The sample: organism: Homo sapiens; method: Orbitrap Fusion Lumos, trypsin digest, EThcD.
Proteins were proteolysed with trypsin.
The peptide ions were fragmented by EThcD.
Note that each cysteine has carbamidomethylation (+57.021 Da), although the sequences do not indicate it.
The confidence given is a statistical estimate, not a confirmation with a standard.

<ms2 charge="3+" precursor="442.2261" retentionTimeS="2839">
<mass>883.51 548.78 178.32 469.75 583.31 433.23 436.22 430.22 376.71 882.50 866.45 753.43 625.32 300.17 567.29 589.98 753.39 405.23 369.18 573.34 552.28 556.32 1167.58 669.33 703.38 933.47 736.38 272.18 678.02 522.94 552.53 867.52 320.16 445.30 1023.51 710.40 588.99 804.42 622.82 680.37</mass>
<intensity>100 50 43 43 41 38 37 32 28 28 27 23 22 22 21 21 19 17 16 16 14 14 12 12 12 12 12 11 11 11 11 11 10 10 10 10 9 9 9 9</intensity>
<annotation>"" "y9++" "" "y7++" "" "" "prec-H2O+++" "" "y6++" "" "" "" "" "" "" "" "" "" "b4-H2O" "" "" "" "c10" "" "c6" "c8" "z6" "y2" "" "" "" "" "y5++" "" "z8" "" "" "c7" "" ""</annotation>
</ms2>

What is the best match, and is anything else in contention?
1) EVGTWLTEHPR [0.99]

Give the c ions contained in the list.
c6, c7, c8 and c10.

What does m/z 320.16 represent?
m/z 320.16 corresponds to y5++, i.e. the last 5 residues (TEHPR), charge 2+.